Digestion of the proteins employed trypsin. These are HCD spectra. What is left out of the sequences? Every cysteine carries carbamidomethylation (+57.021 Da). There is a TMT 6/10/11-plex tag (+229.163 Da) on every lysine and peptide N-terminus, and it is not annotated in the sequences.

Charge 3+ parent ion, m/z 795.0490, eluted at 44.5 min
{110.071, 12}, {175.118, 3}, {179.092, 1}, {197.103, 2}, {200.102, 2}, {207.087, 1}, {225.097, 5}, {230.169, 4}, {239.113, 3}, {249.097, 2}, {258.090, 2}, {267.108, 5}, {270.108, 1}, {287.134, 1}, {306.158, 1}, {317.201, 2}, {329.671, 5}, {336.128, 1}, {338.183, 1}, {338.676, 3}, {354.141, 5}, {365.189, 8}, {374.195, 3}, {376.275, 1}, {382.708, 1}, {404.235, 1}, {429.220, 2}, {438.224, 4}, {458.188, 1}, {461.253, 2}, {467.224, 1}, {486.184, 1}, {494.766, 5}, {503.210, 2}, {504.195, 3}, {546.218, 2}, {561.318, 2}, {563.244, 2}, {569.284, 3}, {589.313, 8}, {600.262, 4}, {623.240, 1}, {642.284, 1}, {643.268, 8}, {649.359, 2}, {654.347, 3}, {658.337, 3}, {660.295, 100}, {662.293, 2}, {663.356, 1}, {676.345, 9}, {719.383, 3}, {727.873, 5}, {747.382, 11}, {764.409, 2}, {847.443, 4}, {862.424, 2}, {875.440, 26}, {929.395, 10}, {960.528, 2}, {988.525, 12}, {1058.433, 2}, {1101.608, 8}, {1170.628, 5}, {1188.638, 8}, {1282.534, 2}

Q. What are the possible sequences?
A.
1. SSGQSAQLLSHEPGDPPCMR | 0.99

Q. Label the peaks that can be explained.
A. 110.071 = Imm-H; 175.118 = y1; 197.103 = SH-CO internal; 200.102 = AQ internal; 207.087 = SH-H2O internal; 225.097 = SH internal; 230.169 = cleaved tag; 239.113 = HE-CO internal; 249.097 = HE-H2O internal; 258.090 = PC internal; 267.108 = HE internal; 270.108 = PGD internal; 287.134 = QSA internal; 306.158 = y2; 317.201 = b1; 336.128 = SHE-H2O internal; 338.183 = LSH internal; 354.141 = SHE internal; 404.235 = b2; 461.253 = b3; 467.224 = LSHE internal; 486.184 = PPCM internal; 546.218 = y4-NH3; 561.318 = a4; 563.244 = y4; 589.313 = b4; 643.268 = y5-NH3; 654.347 = b11-H2O^2; 658.337 = b5-H2O; 660.295 = y5; 663.356 = b11^2; 676.345 = b5; 719.383 = a6; 727.873 = b12^2; 747.382 = b6; 847.443 = a7; 862.424 = b15^2; 875.440 = b7; 929.395 = y8; 960.528 = a8; 988.525 = b8; 1058.433 = y9; 1101.608 = b9; 1170.628 = b10-H2O; 1188.638 = b10; 1282.534 = y11